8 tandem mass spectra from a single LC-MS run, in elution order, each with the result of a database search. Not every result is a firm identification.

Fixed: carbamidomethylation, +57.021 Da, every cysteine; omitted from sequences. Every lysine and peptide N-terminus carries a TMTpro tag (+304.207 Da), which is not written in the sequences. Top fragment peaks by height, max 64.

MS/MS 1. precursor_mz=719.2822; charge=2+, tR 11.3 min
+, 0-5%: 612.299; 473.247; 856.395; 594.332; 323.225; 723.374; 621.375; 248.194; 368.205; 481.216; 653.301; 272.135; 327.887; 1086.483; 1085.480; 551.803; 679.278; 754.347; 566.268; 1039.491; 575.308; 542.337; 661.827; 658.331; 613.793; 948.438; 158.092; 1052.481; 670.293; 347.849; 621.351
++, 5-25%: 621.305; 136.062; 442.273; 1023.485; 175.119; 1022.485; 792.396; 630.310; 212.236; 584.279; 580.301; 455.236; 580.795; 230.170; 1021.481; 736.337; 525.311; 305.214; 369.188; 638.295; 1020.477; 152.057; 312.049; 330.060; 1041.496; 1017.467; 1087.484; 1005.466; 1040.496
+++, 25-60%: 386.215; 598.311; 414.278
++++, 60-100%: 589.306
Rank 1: HM[Oxidation]S[Phospho]ES[Phospho]PNR
Confidence in the match: 0.99
Calculated mass: 1436.5481 Da; Backbone bonds with an ion: 4 of 7; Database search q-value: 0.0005
Peaks accounted for: y1-NH3 (158.092); y1 (175.119); y2-NH3 (272.135); whole tag (305.214); y3-H2O (368.205); y3-NH3 (369.188); y3 (386.215); a1 (414.278); b1 (442.273); y4-H3PO4 (455.236); b2-CH4SO (525.311); y5-H3PO4 (584.279); b2 (589.306); b3-H3PO4 (658.331); precursor-H3PO4++ (670.293)

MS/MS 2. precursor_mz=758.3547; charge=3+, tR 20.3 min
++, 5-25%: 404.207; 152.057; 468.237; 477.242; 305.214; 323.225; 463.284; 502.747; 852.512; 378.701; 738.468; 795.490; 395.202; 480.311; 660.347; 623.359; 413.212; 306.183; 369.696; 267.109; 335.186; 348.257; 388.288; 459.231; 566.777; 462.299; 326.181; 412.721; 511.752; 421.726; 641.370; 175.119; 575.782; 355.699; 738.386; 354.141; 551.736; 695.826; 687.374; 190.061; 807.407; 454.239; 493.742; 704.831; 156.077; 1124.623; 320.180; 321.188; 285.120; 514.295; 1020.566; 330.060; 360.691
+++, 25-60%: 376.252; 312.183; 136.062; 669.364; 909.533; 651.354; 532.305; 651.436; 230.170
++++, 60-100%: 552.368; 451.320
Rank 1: ASSHS[Phospho]S[Phospho]QSQGGGSVTK
Confidence in the match: 0.55
Other possibilities: ASS[Phospho]HSS[Phospho]QSQGGGSVTK (confidence 0.30); ASS[Phospho]HS[Phospho]SQSQGGGSVTK (confidence 0.05)
These differ only in where the modification sits.
Peaks accounted for (first sequence): whole tag (305.214); b4-H2O++ (335.186); a1 (348.257); b1 (376.252); b5-H3PO4++ (378.701); y1 (451.320); b2 (463.284); b3-H2O (532.305); y2 (552.368); y3 (651.436); b4-H2O (669.364); b4 (687.374); y4 (738.468); y5 (795.490); y6 (852.512); y7 (909.533); y8-NH3 (1020.566); y9 (1124.623)

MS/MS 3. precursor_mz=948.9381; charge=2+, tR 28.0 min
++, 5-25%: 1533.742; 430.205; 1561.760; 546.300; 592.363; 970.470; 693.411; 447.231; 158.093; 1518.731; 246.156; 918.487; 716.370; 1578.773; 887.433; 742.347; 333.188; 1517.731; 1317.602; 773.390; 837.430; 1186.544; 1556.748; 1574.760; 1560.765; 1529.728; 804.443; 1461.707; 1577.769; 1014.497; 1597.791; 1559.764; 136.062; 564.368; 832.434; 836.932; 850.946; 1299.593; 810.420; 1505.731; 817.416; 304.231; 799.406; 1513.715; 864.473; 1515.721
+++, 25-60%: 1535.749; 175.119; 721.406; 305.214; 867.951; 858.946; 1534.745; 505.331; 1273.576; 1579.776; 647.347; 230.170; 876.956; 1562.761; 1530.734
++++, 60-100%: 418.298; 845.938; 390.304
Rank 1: LSSEM[Oxidation]NTS[Phospho]TVNSAR
Confidence in the match: 0.90
Other possibilities: LSSEM[Oxidation]NT[Phospho]STVNSAR (confidence 0.05)
These differ only in where the modification sits.
Calculated mass: 1895.8621 Da; Backbone bonds with an ion: 10 of 13
Peaks accounted for (first sequence): y1-NH3 (158.093); y1 (175.119); y2 (246.156); whole tag (305.214); y3 (333.188); a1 (390.304); b1 (418.298); y4-NH3 (430.205); y4 (447.231); b2 (505.331); y5 (546.300); a3 (564.368); b3 (592.363); y6 (647.347); a4 (693.411); y7-H3PO4 (716.370); b4 (721.406); b5-CH4SO (804.443); y8-H3PO4 (817.416); b6-CH4SO (918.487)

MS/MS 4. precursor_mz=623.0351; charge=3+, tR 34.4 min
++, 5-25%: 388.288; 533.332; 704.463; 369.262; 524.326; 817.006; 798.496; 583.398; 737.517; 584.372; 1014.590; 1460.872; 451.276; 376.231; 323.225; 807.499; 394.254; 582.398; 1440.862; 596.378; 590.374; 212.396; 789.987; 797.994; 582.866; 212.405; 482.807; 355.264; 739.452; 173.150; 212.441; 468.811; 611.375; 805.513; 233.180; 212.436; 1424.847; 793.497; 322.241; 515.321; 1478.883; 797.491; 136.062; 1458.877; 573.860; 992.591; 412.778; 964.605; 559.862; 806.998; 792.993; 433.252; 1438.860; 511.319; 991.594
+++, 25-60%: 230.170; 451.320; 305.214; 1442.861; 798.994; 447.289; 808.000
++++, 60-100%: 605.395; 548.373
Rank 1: KSS[Phospho]ATVGPK
Confidence in the match: 0.95
Calculated mass: 1866.0798 Da; Backbone bonds with an ion: 7 of 8; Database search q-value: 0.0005
Peaks accounted for: whole tag (305.214); b1++ (369.262); y5-H2O++ (394.254); b2++ (412.778); b3-H3PO4++ (447.289); y1 (451.320); b4-H3PO4++ (482.807); b5-H3PO4++ (533.332); y2 (548.373); b6-H3PO4++ (582.866); precursor-H3PO4+++ (590.374); y3 (605.395); b7-H3PO4++ (611.375); y4 (704.463); b1 (737.517); y5 (805.513); b4-H3PO4 (964.605)

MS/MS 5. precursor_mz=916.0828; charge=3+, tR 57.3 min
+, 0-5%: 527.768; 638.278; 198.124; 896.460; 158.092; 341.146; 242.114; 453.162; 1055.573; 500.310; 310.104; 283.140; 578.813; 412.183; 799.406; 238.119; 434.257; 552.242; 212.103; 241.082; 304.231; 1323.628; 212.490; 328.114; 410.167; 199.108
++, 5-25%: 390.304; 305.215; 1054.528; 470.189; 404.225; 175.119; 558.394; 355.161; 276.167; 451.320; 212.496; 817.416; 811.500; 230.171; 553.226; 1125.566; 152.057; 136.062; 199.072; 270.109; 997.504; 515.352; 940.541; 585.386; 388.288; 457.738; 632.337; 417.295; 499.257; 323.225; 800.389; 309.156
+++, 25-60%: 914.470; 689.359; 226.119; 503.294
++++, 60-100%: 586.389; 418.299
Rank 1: LPAPQEDTAS[Phospho]EAGT[Phospho]PQGEVQTR
Confidence in the match: 0.80
Other possibilities: LPAPQEDT[Phospho]ASEAGT[Phospho]PQGEVQTR (confidence 0.15)
These differ only in where the modification sits.
Peaks accounted for (first sequence): y1-NH3 (158.092); y1 (175.119); internal PQ-CO (198.124); internal PQ (226.119); y2 (276.167); internal PQG (283.140); whole tag (305.215); internal PQE (355.161); a1 (390.304); y3 (404.225); internal PQGE (412.183); b1 (418.299); y8++ (457.738); internal PQED (470.189); y9-H3PO4++ (499.257); y4 (503.294); b2 (515.352); y10-H3PO4++ (527.768); a3 (558.394); b3 (586.389); y5 (632.337); internal PAPQED (638.278); y6 (689.359); y7-H2O (799.406); y7-NH3 (800.389); b5 (811.500); y7 (817.416); y8-H2O (896.460); y8 (914.470); b6 (940.541); y9-H3PO4 (997.504); y10-H3PO4 (1054.528); b7 (1055.573); y11-H3PO4 (1125.566)

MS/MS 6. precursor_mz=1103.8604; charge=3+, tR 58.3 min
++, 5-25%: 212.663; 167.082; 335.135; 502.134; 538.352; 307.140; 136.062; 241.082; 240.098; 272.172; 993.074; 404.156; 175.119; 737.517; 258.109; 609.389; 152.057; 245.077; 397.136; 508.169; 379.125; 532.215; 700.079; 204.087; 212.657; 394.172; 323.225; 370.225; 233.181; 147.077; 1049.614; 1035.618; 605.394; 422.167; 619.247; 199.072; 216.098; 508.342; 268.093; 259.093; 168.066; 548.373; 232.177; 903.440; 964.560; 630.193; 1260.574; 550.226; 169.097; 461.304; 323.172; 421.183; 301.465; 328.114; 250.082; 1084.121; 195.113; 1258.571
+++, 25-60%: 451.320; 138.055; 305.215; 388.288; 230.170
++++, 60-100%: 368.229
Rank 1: KLEKEEEEGIS[Phospho]QESS[Phospho]EEEQ
Confidence in the match: 0.40
Other possibilities: KLEKEEEEGIS[Phospho]QES[Phospho]SEEEQ (confidence 0.35); KLEKEEEEGISQES[Phospho]S[Phospho]EEEQ (confidence 0.15)
These differ only in where the modification sits.
Peaks accounted for (first sequence): y1 (147.077); y2-H2O (258.109); y2-NH3 (259.093); whole tag (305.215); b1 (737.517); b8++ (964.560); b9++ (993.074); b10++ (1049.614); b11-H3PO4++ (1084.121)

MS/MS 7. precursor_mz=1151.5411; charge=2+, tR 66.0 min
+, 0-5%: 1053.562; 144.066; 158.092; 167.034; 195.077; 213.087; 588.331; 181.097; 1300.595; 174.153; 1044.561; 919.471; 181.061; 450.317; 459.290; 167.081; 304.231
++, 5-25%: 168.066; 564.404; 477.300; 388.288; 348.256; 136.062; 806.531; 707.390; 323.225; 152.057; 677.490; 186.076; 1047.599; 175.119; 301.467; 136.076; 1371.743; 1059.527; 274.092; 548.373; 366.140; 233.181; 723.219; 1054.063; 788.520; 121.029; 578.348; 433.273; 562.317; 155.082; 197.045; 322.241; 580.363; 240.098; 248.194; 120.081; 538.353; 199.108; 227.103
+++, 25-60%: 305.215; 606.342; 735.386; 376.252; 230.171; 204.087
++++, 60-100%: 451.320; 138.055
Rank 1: ATEEPSGT[Phospho]GS[Phospho]DELIK
Confidence in the match: 0.85
Other possibilities: ATEEPS[Phospho]GTGS[Phospho]DELIK (confidence 0.10)
These differ only in where the modification sits.
Calculated mass: 2301.0676 Da; Backbone bonds with an ion: 9 of 14; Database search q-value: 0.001
Peaks accounted for (first sequence): internal EP-CO (199.108); internal EP (227.103); whole tag (305.215); a1 (348.256); b1 (376.252); y1 (451.320); b2-H2O (459.290); b2 (477.300); y2 (564.404); a3 (578.348); b3-H2O (588.331); b3 (606.342); y3 (677.490); a4 (707.390); b4 (735.386); y4-H2O (788.520); y4 (806.531); b6 (919.471); y7-H3PO4 (1047.599); b8-H3PO4 (1059.527)

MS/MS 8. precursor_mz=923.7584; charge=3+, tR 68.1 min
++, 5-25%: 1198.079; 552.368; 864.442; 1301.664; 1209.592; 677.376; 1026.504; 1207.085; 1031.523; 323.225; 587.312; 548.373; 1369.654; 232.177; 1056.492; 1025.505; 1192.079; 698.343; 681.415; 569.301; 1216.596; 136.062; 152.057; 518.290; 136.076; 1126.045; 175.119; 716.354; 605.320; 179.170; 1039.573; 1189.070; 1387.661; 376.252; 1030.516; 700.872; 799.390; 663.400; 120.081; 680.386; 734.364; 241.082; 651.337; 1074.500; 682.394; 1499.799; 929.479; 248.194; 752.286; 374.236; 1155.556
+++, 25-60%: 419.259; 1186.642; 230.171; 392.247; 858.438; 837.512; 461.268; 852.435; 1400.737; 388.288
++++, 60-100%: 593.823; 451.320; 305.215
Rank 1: SS[Phospho]GSET[Phospho]EQVVDFSDRETK
Confidence in the match: 0.50
Other possibilities: SSGS[Phospho]ET[Phospho]EQVVDFSDRETK (confidence 0.40); S[Phospho]SGSET[Phospho]EQVVDFSDRETK (confidence 0.10)
These differ only in where the modification sits.
Peaks accounted for (first sequence): imm F (120.081); whole tag (305.215); b1 (392.247); y4++ (419.259); y1 (451.320); b2-H3PO4 (461.268); b3-H3PO4 (518.290); y2 (552.368); y7++ (593.823); b4-H3PO4 (605.320); y8++ (651.337); y3-H2O (663.400); y3 (681.415); y9++ (700.872); b5-H3PO4 (734.364); y4 (837.512); y6 (1039.573); y7 (1186.642); y8 (1301.664); y9 (1400.737); y10 (1499.799)

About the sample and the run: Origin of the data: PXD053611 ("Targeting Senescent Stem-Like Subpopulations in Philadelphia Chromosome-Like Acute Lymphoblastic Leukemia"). Organism: Mus musculus. Conditions of this sample: run type: fraction series; material: leukemia cells from xenograft; health: CRLF2-rearranged Ph-like B-cell acute lymphoblastic leukemia; treatment: ruxolitinib in vivo; extract: TiO2 phosphopeptide enrichment; mixed channels: ruxolitinib 0, 3, 7, 28, 56 days in two xenograft models; fraction: 8. Enzymatic digestion was performed using trypsin. Mass spectrometer: Q Exactive HF. Fragmentation method: HCD.